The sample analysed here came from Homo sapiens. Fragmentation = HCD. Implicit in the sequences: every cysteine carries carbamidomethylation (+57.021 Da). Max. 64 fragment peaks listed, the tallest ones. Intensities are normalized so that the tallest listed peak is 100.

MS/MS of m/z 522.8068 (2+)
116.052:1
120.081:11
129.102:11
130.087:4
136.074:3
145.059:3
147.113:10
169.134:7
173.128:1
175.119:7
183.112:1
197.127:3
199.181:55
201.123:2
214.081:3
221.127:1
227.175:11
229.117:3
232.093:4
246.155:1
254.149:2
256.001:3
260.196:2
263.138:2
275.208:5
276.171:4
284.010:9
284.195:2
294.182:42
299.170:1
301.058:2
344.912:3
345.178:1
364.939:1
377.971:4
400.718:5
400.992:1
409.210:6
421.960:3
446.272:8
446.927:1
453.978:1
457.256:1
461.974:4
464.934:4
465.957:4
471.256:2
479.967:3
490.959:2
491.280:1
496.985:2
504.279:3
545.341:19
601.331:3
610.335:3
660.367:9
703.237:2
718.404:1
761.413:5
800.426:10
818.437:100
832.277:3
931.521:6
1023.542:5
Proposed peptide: LIGTDVSLAR [near certain, 99%]
Chemical formula: C45H81N13O15; Calculated monoisotopic mass: 1043.5975 Da; Bonds covered: 8 of 9; Precursor neutral mass: 1043.599 Da; Residues whose order the peaks leave open: S7-L8
Assigned peaks: 175.119: y1 | 246.155: y2 | 446.272: y4 | 545.341: y5 | 660.367: y6 | 761.413: y7 | 818.437: y8 | 931.521: y9 | 227.175: b2 | 284.195: b3 | 800.426: y8-H2O | 400.718: y8-H2O^2 | 457.256: y9-H2O^2 | 199.181: a2 | 173.128: internal SL-CO | 183.112: internal SL-H2O | 201.123: internal SL